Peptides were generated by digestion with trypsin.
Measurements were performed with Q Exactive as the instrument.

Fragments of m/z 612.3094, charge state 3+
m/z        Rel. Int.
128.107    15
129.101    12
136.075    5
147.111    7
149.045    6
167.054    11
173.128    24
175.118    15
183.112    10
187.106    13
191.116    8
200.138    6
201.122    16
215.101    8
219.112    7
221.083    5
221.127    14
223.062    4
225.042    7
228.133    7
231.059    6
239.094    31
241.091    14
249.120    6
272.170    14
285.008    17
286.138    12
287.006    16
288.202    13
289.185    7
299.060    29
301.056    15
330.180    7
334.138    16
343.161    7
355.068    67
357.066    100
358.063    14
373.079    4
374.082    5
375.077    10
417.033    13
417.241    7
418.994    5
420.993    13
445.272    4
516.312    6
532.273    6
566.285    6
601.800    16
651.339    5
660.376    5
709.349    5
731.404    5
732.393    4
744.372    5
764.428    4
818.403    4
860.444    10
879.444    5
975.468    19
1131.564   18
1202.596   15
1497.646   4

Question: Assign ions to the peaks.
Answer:
a2 173.128
y1 175.118
b2-H2O 183.112
b2 201.122
int. VAG 228.133
int. ADV 286.138
y2 288.202
b3-H2O 330.180
int. FAD 334.138
int. DVAG 343.161
y3 417.241
y4 532.273
y10++ 566.285
y11++ 601.800
y12++ 651.339
y5 660.376
y6 731.404
y14++ 744.372
b9 860.444
b10 975.468
y10 1131.564
y11 1202.596

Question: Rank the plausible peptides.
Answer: VTFADVAGVDEAKDELR
Match probability: 0.99

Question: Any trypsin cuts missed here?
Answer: The chain stayed uncut after K13, which makes 1.

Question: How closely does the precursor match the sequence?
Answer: Calculation gives m/z 612.3109, hence an error of -2.4 ppm.